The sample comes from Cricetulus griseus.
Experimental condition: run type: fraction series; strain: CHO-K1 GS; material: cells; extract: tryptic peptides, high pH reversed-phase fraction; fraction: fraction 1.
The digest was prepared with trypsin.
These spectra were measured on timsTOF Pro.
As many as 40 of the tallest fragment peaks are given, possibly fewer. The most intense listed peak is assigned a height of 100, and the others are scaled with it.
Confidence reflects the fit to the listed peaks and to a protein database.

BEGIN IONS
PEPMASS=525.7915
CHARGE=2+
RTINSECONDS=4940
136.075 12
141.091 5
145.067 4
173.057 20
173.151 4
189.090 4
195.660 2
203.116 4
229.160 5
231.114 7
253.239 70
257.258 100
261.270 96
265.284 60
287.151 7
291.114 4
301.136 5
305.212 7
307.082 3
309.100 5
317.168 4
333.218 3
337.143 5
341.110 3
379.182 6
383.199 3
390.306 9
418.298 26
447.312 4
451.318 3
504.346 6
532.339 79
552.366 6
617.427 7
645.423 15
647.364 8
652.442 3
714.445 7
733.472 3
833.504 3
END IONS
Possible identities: {"[TMTpro]-INISEGN": 0.75}
Observed mass: 1049.568 Da
Annotation: b(1)+ at 418.298 | b(2)+ at 532.339 | b(3)+ at 645.423 | y(2)-NH3+ at 173.057 | b(4)-H2O+ at 714.445 | a(1)+ at 390.306 | a(2)+ at 504.346 | a(3)+ at 617.427 | tag ion at 305.212